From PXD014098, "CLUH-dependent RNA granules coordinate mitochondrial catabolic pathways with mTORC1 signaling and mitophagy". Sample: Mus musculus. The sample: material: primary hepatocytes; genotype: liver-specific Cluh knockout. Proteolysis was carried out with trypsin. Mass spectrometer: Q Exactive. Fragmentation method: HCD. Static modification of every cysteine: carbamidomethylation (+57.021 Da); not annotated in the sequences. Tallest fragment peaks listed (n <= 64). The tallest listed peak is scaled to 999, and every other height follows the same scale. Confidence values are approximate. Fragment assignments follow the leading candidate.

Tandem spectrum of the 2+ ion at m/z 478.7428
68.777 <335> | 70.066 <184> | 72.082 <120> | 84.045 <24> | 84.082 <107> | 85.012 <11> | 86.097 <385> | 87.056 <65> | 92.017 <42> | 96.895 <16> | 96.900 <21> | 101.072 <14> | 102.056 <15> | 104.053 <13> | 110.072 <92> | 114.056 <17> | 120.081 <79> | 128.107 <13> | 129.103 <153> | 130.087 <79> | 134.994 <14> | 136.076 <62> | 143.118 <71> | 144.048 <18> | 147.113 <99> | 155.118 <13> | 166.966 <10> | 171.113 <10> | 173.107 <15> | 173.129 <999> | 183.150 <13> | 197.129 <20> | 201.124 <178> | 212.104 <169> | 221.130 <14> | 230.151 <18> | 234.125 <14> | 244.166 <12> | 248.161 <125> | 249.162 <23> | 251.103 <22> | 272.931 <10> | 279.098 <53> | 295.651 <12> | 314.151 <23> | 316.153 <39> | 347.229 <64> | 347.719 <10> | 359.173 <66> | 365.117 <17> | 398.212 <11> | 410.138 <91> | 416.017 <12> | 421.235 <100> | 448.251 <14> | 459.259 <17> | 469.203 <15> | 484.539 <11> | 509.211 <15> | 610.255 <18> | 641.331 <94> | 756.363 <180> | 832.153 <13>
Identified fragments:
mz,ion
147.113,y1 +K
248.161,y2 +T
347.229,y3 +V
641.331,y5 +YM
756.363,y6 +D
201.124,b2 +SL
316.153,b3 +D
610.255,b5 +YM
129.103,y1-H2O
130.087,y1-NH3
230.151,y2-H2O
173.129,a2
251.103,internal DY-CO
279.098,internal DY
410.138,internal DYM
509.211,internal DYMV
72.082,immonium V
84.082,immonium K-NH3
86.097,immonium L/I
104.053,immonium M
136.076,immonium Y
Sequences that fit: {"SLDYMVTK": "fairly high"}
Formula: C42H69N9O14S
Theoretical neutral mass: 955.4685 Da
Mass error: +2.7 ppm
Bonds covered: 5 of 7
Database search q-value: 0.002
Protein's organism: Mus musculus
Residues whose order the peaks leave open: S1-L2, Y4-M5